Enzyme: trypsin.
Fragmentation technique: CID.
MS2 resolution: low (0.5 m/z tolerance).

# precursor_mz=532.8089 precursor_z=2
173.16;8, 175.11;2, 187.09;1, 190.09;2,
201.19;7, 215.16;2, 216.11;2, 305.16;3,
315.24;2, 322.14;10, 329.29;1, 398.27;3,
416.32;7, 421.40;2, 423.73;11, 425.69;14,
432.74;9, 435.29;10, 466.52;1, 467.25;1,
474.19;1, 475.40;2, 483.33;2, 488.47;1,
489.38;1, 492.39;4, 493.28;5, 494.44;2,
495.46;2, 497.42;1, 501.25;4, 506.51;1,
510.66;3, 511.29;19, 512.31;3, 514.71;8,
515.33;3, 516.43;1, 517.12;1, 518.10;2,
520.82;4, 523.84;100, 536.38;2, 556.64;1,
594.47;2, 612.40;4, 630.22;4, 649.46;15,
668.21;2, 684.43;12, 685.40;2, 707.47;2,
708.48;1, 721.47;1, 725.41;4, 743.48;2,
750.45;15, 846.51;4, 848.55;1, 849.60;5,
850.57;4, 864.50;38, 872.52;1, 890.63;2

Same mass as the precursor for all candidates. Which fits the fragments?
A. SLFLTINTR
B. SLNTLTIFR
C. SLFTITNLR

B: SLNTLTIFR. Matches (b and y ions) = 6 for A, 15 for B and 6 for C.

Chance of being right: 99%
Marked peaks:
y2+ 322.14
y3+ 435.29
y5+ 649.46
y6+ 750.45
y7+ 864.50
y7++ 432.74
b2+ 201.19
b3+ 315.24
b4+ 416.32
b6+ 630.22
y2-NH3+ 305.16
y7-H2O+ 846.51
y7-H2O++ 423.73
b4-H2O+ 398.27
b5-H2O+ 511.29
b6-H2O+ 612.40
b7-H2O+ 725.41
a2+ 173.16
a5+ 501.25
precursor-H2O++ 523.84